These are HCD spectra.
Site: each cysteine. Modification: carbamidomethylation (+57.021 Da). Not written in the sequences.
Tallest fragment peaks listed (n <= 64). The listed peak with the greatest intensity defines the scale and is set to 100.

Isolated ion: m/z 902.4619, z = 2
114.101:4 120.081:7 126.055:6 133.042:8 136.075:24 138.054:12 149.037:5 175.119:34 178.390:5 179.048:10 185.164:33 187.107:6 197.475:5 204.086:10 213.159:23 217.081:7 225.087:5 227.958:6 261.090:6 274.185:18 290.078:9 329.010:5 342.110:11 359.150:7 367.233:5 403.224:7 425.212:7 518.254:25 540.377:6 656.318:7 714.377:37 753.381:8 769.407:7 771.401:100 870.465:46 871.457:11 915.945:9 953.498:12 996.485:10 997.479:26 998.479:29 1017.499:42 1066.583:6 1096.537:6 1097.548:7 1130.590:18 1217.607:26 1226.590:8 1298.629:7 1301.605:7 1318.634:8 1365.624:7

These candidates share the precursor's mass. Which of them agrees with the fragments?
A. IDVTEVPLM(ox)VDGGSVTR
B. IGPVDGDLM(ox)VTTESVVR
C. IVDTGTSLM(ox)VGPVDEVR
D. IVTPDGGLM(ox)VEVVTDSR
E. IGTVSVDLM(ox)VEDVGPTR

Option: C; peptide: IVDTGTSLM(ox)VGPVDEVR.

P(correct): 99%
Fragment matches:
mz,ion
175.119,y1
274.185,y2
403.224,y3
518.254,y4
714.377,y6
771.401,y7
870.465,y8
1017.499,y9
1130.590,y10
1217.607,y11
213.159,b2
753.381,y7-H2O
953.498,y9-CH4SO
1066.583,y10-CH4SO
656.318,b7-H2O
769.407,b8-H2O
185.164,a2
217.081,internal DT